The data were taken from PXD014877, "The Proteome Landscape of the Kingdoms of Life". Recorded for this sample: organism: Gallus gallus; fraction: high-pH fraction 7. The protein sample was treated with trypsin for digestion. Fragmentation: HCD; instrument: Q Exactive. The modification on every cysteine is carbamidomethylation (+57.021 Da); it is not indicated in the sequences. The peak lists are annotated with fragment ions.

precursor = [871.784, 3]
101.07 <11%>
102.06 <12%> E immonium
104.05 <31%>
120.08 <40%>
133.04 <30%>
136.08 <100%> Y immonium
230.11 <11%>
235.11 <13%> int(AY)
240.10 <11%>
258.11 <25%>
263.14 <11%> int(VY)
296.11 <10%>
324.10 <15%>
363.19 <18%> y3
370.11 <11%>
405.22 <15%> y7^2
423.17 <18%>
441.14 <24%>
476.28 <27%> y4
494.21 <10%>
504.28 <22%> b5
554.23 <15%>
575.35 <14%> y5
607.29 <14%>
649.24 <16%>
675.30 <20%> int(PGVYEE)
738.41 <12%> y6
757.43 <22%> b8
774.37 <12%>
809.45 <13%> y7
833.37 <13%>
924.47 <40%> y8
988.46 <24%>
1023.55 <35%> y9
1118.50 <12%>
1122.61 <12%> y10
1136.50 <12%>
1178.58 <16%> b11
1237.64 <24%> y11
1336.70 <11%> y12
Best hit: VGAYLPGVYEEVVDVVDAYVLTDK 99%
Chemical formula: C121H185N25O39
Theoretical neutral mass: 2612.3262 Da
Share of listed intensity explained: 54%
Cleavages seen: 13 of 23
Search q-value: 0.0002
Protein match: Major vault protein (MVP, Q5ZMI4)
Organism: Gallus gallus
Stretches of unproven order: V1-L5, P6-V8, Y9-E11, T22-K24